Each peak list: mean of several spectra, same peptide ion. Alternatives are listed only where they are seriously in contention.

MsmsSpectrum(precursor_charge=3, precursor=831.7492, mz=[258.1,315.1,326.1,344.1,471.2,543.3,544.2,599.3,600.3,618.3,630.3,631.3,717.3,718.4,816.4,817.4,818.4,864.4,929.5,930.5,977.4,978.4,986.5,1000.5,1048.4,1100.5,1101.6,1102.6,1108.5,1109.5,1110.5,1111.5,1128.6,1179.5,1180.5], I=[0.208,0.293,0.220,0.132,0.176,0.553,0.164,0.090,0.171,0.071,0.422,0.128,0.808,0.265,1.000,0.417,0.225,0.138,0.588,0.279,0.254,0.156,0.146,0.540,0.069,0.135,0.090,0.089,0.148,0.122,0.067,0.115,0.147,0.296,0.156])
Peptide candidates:
1. ITQQEFTEMAWQAIVSSPEVAK (prob. 99%)
Mods: none | Elemental formula: C111H173N27O36S | Calculated monoisotopic mass: 2492.2257 Da
Fragment matches:
* 315.1 = a3
* 326.1 = b3-NH3
* 471.2 = b4
* 543.3 = y5
* 544.2 = y5 M+1
* 600.3 = b5
* 630.3 = y6
* 631.3 = y6 M+1
* 717.3 = y7
* 718.4 = y7 M+1
* 816.4 = y8
* 817.4 = y8 M+1
* 929.5 = y9
* 930.5 = y9 M+1
* 977.4 = b8
* 978.4 = b8 M+1
* 1000.5 = y10
* 1108.5 = b9
* 1109.5 = b9 M+1
* 1111.5 = y11-NH3
* 1128.6 = y11
* 1179.5 = b10
* 1180.5 = b10 M+1

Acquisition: The biological material was derived from Zea mays. Precursor fragmentation: HCD. Expect fragment mass errors of up to 0.5 m/z.